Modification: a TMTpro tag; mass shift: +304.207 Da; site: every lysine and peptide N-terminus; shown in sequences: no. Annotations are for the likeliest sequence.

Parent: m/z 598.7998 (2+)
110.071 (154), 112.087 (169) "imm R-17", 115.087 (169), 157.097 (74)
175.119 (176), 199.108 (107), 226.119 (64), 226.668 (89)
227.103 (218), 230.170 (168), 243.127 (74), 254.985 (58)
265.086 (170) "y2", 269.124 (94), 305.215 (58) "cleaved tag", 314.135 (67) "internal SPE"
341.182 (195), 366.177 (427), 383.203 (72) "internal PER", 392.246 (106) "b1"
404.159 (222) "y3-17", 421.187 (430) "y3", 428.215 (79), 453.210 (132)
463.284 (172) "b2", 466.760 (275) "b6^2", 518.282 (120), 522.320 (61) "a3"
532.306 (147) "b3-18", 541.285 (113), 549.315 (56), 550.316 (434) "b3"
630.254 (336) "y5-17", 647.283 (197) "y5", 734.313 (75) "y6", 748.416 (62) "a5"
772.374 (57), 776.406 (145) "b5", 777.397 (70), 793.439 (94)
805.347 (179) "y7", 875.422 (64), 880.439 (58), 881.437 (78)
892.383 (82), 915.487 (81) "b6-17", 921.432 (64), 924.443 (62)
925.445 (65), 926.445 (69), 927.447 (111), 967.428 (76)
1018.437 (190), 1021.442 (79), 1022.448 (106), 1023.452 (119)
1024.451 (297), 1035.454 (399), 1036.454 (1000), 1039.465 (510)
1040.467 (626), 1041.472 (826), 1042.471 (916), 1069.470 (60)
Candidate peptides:
* SASPERMD (99%)
Matched intensity: 29%
Bond coverage: 5 of 7
Protein match: Serine/arginine-rich splicing factor 7 (SRSF7, Q16629)
Organism: Homo sapiens
Neutral mass: 1195.585 Da
Order not fixed by the main ion series: P4-E5, M7-D8

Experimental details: Derived from Homo sapiens. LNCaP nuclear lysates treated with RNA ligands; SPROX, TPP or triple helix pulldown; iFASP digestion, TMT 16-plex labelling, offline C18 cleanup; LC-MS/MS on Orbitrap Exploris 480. Sample details: strain: LNCaP; material: nuclear lysate. enzyme=trypsin. Run on Orbitrap Exploris 480, fragmented with HCD.